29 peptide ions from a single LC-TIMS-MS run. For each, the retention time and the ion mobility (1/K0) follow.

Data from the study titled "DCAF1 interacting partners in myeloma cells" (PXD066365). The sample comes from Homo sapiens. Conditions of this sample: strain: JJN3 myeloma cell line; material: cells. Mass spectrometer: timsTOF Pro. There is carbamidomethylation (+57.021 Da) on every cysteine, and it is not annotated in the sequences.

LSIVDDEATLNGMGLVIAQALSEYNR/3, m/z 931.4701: 118.5 min, 1/K0 1.143
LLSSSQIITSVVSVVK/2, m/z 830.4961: 105.9 min, 1/K0 1.075
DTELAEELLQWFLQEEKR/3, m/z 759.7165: 116.3 min, 1/K0 0.947
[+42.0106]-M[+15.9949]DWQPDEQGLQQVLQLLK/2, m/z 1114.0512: 118.0 min, 1/K0 1.317
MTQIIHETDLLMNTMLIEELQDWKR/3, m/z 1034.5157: 111.6 min, 1/K0 1.215
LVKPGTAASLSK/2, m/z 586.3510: 36.7 min, 1/K0 0.900
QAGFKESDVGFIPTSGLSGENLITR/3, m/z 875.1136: 93.3 min, 1/K0 0.968
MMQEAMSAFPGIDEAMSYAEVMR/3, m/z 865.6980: 110.7 min, 1/K0 0.963
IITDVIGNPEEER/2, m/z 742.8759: 69.8 min, 1/K0 1.006
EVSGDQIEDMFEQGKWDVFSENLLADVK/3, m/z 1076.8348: 112.9 min, 1/K0 1.083
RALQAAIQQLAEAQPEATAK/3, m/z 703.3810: 76.5 min, 1/K0 0.952
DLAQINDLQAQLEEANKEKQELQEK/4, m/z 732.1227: 89.0 min, 1/K0 0.932
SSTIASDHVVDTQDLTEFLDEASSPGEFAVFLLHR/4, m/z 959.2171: 114.6 min, 1/K0 1.064
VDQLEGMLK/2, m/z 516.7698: 63.9 min, 1/K0 0.834
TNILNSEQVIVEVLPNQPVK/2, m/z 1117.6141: 99.7 min, 1/K0 1.249
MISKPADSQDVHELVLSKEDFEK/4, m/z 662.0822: 68.0 min, 1/K0 0.906
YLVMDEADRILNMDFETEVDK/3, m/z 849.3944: 107.8 min, 1/K0 0.939
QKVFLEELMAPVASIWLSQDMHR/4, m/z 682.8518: 112.0 min, 1/K0 0.954
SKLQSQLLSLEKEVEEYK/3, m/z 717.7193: 93.9 min, 1/K0 0.964
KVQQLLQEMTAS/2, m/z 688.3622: 74.2 min, 1/K0 0.957
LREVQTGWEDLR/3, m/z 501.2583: 62.1 min, 1/K0 0.779
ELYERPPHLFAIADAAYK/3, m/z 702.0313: 83.7 min, 1/K0 0.875
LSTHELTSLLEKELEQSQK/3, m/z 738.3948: 95.2 min, 1/K0 0.905
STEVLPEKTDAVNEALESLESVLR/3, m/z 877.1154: 111.1 min, 1/K0 0.971
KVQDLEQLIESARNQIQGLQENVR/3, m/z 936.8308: 118.5 min, 1/K0 1.133
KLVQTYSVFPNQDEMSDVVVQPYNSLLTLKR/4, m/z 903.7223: 101.8 min, 1/K0 1.035
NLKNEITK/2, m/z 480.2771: 14.0 min, 1/K0 0.802
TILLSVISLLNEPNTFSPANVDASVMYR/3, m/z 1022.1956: 117.8 min, 1/K0 1.123
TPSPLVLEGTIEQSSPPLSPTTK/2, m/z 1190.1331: 93.8 min, 1/K0 1.275